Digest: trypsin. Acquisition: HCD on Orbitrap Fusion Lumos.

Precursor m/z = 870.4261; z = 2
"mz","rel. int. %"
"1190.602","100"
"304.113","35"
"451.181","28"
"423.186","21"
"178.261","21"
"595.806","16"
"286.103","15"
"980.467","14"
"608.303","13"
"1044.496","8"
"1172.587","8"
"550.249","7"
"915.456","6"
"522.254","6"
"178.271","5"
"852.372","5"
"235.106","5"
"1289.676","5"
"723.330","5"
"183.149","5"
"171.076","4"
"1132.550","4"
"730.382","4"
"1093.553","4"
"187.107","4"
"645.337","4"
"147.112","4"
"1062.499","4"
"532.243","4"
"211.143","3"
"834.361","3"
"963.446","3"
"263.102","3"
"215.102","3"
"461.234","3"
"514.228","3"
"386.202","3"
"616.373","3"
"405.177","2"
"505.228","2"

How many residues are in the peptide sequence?
15 residues in total.

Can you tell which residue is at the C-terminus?
It is lysine (K).

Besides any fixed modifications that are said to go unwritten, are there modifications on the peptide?
Modifications to report: none.

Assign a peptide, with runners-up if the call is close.
STDFVPIKEDFGQEK [0.99]

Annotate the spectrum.
1190.602 y10+ | 304.113 b3+ | 451.181 b4+ | 423.186 a4+ | 595.806 y10++ | 286.103 b3-H2O+ | 980.467 y8+ | 608.303 y5+ | 1172.587 y10-H2O+ | 550.249 b5+ | 522.254 a5+ | 852.372 y7+ | 235.106 int(DF-CO) | 1289.676 y11+ | 723.330 y6+ | 183.149 int(PI-CO) | 171.076 b2-H2O+ | 1132.550 b10+ | 1093.553 y9+ | 645.337 y11++ | 147.112 y1+ | 532.243 b5-H2O+ | 211.143 int(PI) | 834.361 y7-H2O+ | 963.446 y8-NH3+ | 263.102 int(DF) | 461.234 y4+ | 386.202 y3-H2O+

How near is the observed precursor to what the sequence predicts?
Compared with the calculated m/z (870.4280), the error amounts to -2.1 ppm.

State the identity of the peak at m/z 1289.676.
Ion y11+ is the peak at m/z 1289.676: the last 11 residues (VPIKEDFGQEK), charge 1+.

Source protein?
Microtubule associated protein 1B (MAP1B, A0A096NBM8, Papio anubis), residues 1578 to 1592.

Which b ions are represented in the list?
b3, b4, b5 and b10.